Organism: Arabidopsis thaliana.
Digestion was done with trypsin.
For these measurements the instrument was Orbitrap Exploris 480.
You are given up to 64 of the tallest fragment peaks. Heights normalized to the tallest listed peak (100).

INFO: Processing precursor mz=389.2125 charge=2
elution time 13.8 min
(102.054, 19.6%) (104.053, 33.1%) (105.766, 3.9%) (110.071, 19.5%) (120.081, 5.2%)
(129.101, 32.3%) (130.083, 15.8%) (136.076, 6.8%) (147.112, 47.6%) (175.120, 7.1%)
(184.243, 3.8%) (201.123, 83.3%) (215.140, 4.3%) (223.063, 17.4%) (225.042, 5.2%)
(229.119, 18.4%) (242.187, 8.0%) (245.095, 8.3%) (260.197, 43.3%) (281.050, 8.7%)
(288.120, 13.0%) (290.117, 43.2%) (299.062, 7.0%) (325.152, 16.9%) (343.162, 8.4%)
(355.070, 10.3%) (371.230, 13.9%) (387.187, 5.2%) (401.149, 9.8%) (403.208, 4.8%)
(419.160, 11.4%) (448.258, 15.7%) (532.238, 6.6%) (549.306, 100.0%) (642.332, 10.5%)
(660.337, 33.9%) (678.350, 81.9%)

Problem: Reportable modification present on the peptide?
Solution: The answer is no.

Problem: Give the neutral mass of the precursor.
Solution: A neutral mass of 776.410 Da follows from (m/z − 1.00728) × 2.

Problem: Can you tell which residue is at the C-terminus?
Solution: The residue is lysine (K).

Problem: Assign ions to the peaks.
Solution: 102.054 -> immonium E | 104.053 -> immonium M | 129.101 -> y1-H2O | 147.112 -> y1 | 201.123 -> a2 | 229.119 -> b2 | 242.187 -> y2-H2O | 260.197 -> y2 | 288.120 -> internal ETG | 290.117 -> internal TGM | 387.187 -> b4 | 419.160 -> internal ETGM | 448.258 -> y4 | 549.306 -> y5 | 660.337 -> y6-H2O | 678.350 -> y6

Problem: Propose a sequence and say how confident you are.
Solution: VETGMIK, probability 0.99